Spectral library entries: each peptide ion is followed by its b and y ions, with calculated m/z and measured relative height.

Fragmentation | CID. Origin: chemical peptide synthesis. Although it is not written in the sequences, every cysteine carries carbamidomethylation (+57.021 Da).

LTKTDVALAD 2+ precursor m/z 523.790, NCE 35
457.271 ... 100 "b9^2+";
842.498 ... 82 "b8";
205.082 ... 41 "y2";
421.753 ... 32 "b8^2+";
658.377 ... 28 "b6";
729.414 ... 28 "b7";
832.441 ... 21 "y8";
389.203 ... 17 "y4";
343.234 ... 14 "b3";
215.139 ... 11 "b2";
318.166 ... 9 "y3";
704.346 ... 8 "y7";
913.535 ... 8 "b9";
444.282 ... 6 "b4";
416.724 ... 6 "y8^2+";
559.309 ... 5 "b5";
488.271 ... 5 "y5";
933.489 ... 2 "y9";
603.298 ... 2 "y6";
365.211 ... 2 "b7^2+";
467.248 ... 1 "y9^2+";
280.158 ... 1 "b5^2+"

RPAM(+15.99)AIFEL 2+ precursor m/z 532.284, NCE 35
466.737 ... 100 "b8^2+";
656.355 ... 34 "b6";
803.423 ... 26 "b7";
932.466 ... 17 "b8";
408.213 ... 15 "y3";
402.215 ... 10 "b7^2+";
261.145 ... 4 "y2";
543.271 ... 2 "b5";
472.234 ... 2 "b4";
254.161 ... 2 "b2";
592.334 ... 1 "y5";
328.681 ... 1 "b6^2+";
810.407 ... 1 "y7";
521.297 ... 1 "y4";
325.198 ... 1 "b3";
739.370 ... 1 "y6";
272.139 ... 1 "b5^2+";
236.620 ... 1 "b4^2+";
907.459 ... 1 "y8"

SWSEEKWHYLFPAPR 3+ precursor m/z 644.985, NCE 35
830.418 ... 100 "y13^2+";
440.262 ... 68 "y4";
587.330 ... 52 "y5";
831.391 ... 39 "b13^2+";
747.331 ... 36 "b6";
747.346 ... 36 "b11^2+";
617.270 ... 31 "b9^2+";
700.414 ... 30 "y6";
863.477 ... 20 "y7";
274.119 ... 19 "b2";
535.738 ... 19 "b8^2+";
786.902 ... 14 "y12^2+";
673.812 ... 13 "b10^2+";
722.380 ... 12 "y11^2+";
500.772 ... 7 "y8^2+";
619.236 ... 5 "b5";
657.859 ... 5 "y10^2+";
1070.469 ... 4 "b8";
343.209 ... 3 "y3";
361.151 ... 3 "b3";
467.209 ... 3 "b7^2+";
1000.536 ... 3 "y8";
593.811 ... 3 "y9^2+";
374.169 ... 3 "b6^2+";
272.172 ... 2 "y2";
432.242 ... 2 "y7^2+";
933.410 ... 2 "b7";
294.169 ... 2 "y5^2+";
795.872 ... 2 "b12^2+";
1186.616 ... 2 "y9";
490.193 ... 2 "b4";
923.457 ... 1 "y14^2+";
1493.685 ... 1 "b11";
220.634 ... 1 "y4^2+";
1233.532 ... 1 "b9";
1346.616 ... 1 "b10"